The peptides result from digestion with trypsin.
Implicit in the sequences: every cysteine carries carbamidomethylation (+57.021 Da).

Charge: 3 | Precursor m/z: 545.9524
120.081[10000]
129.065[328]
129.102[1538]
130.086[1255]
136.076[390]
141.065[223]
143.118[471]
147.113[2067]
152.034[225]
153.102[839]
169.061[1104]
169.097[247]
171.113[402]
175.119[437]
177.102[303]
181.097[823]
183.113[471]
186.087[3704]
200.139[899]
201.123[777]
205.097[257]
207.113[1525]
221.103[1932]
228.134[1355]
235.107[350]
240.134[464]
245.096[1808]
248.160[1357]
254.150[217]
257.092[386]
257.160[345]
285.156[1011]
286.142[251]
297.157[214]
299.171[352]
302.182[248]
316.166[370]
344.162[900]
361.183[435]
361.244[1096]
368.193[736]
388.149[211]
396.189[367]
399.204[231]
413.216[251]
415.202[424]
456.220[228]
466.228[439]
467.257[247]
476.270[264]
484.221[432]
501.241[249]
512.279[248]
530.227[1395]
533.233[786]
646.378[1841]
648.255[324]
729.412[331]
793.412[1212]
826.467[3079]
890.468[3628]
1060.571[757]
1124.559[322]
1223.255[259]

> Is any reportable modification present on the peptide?
Affirmative: oxidation on M10.

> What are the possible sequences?
GGIGQVSFPM(ox)VADITK, 99%

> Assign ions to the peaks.
- 120.081: Imm-F
- 129.102: y1-H2O
- 130.086: y1-NH3
- 143.118: int(GI-CO)
- 147.113: y1
- 171.113: int(GI)
- 186.087: int(GQ)
- 200.139: a3
- 207.113: int(SF-CO)
- 228.134: b3
- 235.107: int(SF)
- 245.096: int(PM(ox))
- 248.160: y2
- 257.160: a4
- 285.156: b4
- 299.171: int(IGQ)
- 344.162: int(PM(ox)V)
- 361.244: y3
- 396.189: b5-NH3
- 413.216: b5
- 415.202: int(PM(ox)VA)
- 476.270: y4
- 512.279: b6
- 530.227: int(PM(ox)VAD)
- 646.378: y6
- 729.412: y7-CH4SO
- 793.412: y7
- 826.467: y8-CH4SO
- 890.468: y8
- 1060.571: y10-CH4SO
- 1124.559: y10

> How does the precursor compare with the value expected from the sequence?
Theory gives m/z 545.9519; the error is then +1.0 ppm.

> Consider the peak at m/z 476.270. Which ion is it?
Ion y4 is the peak at m/z 476.270: the last 4 residues (DITK), charge 1+.

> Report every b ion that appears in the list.
b3, b4, b5 and b6.

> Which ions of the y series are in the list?
y1, y2, y3, y4, y6, y7, y8 and y10.